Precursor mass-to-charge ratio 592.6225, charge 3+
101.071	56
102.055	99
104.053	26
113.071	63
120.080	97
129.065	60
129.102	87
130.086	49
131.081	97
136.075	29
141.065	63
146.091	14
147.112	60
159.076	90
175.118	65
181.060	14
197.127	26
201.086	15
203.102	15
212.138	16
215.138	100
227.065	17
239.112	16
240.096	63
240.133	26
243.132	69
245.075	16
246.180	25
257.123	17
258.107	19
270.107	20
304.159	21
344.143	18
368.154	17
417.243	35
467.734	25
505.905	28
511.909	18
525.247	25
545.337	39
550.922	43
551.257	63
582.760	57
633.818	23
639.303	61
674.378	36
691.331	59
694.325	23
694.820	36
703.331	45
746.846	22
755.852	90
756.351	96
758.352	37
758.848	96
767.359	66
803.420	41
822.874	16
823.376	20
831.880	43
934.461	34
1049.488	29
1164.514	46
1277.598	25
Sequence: IEQQLDDMEEKLER (near certain)
Modified residues: none; Error: +2.8 ppm; Share of listed intensity explained: 51%; Bond coverage: 13 of 13; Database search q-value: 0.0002; Source protein: BMA-MYO-3 (Bma-myo-3, A0A1P6BIP7); Organism: Brugia malayi; Neutral mass: 1774.846 Da
Interpreted peaks: 101.071 = imm. Q, 102.055 = imm. E, 104.053 = imm. M, 175.118 = y1, 215.138 = a2, 240.096 = EQ-H2O internal, 243.132 = b2, 257.123 = QQ internal, 258.107 = EQ internal, 304.159 = y2, 344.143 = LDD internal, 417.243 = y3, 467.734 = y7++, 511.909 = y12+++, 525.247 = y8++, 545.337 = y4, 582.760 = y9++, 639.303 = y10++, 674.378 = y5, 694.325 = y11-H2O++, 694.820 = y11-NH3++, 703.331 = y11++, 758.352 = y12-H2O++, 758.848 = y12-NH3++, 767.359 = y12++, 803.420 = y6, 822.874 = y13-H2O++, 823.376 = y13-H2O++ isotope, 831.880 = y13++, 934.461 = y7, 1049.488 = y8, 1164.514 = y9, 1277.598 = y10

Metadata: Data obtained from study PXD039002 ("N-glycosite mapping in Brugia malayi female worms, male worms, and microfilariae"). Sample organism: Brugia malayi. The proteins underwent trypsin digestion. The mass spectrometer used for acquisition was Q Exactive.